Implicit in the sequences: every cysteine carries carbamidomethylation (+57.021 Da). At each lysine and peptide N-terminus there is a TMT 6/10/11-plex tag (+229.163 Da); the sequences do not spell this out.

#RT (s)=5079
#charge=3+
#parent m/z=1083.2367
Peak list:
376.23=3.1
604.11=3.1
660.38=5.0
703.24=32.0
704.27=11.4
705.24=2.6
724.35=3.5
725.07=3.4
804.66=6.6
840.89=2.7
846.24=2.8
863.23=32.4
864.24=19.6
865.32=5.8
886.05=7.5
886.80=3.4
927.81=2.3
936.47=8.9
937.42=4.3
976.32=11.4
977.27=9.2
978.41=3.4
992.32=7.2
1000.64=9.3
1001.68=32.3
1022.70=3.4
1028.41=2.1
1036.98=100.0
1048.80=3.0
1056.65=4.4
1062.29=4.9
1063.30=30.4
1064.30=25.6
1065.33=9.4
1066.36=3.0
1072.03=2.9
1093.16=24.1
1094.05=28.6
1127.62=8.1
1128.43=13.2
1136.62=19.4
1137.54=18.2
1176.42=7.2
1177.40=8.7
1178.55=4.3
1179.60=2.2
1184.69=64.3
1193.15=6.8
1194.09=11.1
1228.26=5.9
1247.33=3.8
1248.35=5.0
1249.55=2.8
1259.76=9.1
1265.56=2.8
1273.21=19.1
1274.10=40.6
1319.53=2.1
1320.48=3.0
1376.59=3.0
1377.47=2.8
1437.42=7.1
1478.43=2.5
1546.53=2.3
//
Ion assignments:
mz,ion
376.23,y1
703.24,y4
863.23,y5
976.32,y6
1063.30,y7
1247.33,y9
1376.59,y10
1319.53,b8
660.38,b8++
724.35,b9++
886.05,b11++
936.47,b12++
1000.64,b13++
1036.98,b14++
1093.16,b15++
1136.62,b16++
1193.15,b17++
1273.21,b18++
846.24,y5-NH3
1127.62,b16-H2O++
704.27,y4 13C
864.24,y5 13C
1064.30,y7 13C
1377.47,y10 13C
Proposed peptides: {"AGKYEQAIQCYTEAISLCPTEK": "very strong"}
Modified residues: only the fixed ones; Molecular formula: C134[13C]12H234N31[15N]3O44S2; Theoretical neutral mass: 3246.6873 Da; Bond coverage: 11 of 21; Observed mass: 3246.688 Da; Stretches of unproven order: A1-I8, C10-Y11, P19-E21

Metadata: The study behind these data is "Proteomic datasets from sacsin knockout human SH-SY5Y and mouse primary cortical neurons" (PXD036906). Biological source: Mus musculus. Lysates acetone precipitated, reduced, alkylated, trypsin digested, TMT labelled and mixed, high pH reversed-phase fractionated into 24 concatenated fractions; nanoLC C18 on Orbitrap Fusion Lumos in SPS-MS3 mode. Digestion: trypsin. Tandem mass spectra were obtained by CID. Fragment masses are of low resolution, good to about 0.5 m/z.